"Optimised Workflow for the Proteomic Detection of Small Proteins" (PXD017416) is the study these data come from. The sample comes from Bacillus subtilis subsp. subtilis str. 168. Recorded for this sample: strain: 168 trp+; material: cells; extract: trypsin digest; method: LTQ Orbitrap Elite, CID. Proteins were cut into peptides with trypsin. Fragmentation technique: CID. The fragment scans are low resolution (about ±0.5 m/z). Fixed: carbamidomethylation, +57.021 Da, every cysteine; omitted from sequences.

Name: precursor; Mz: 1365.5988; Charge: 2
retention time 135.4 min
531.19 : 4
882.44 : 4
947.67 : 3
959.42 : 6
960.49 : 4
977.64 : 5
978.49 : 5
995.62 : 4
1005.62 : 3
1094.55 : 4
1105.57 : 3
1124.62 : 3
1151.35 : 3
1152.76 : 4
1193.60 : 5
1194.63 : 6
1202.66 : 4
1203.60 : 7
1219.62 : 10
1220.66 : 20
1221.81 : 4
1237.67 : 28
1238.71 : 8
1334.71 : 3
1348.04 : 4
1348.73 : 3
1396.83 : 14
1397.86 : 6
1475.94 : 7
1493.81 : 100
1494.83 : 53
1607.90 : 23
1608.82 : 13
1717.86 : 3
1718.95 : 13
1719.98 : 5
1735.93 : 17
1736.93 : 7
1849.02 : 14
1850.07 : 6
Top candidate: WDNDSTYIQNPPFFEEMSVEPGK
Probability: 0.90
Chemical formula: C123H172N28O41S; Monoisotopic mass: 2729.1955 Da; Precursor mass error: -4.6 ppm; Cleavages seen: 8 of 22; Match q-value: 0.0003; Taxon: Bacillus subtilis; Measured neutral mass: 2729.183 Da; Residues the ladder does not order: W1-D4, S5-Y7, P12-F13, E15-K23
Labelled peaks: 1005.62 (y9) | 1152.76 (y10) | 1396.83 (y12) | 1493.81 (y13) | 1607.90 (y14) | 1735.93 (y15) | 1849.02 (y16) | 531.19 (b4) | 882.44 (b7) | 995.62 (b8) | 1237.67 (b10) | 1334.71 (b11) | 1475.94 (y13-H2O) | 1717.86 (y15-H2O) | 1718.95 (y15-NH3) | 977.64 (b8-H2O) | 978.49 (b8-NH3) | 1105.57 (b9-H2O) | 1219.62 (b10-H2O) | 1220.66 (b10-NH3) | 1221.81 (b10-NH3 M+1) | 1238.71 (b10 M+1) | 1397.86 (y12 M+1) | 1494.83 (y13 M+1) | 1608.82 (y14 M+1) | 1719.98 (y15-NH3 M+1) | 1736.93 (y15 M+1) | 1850.07 (y16 M+1)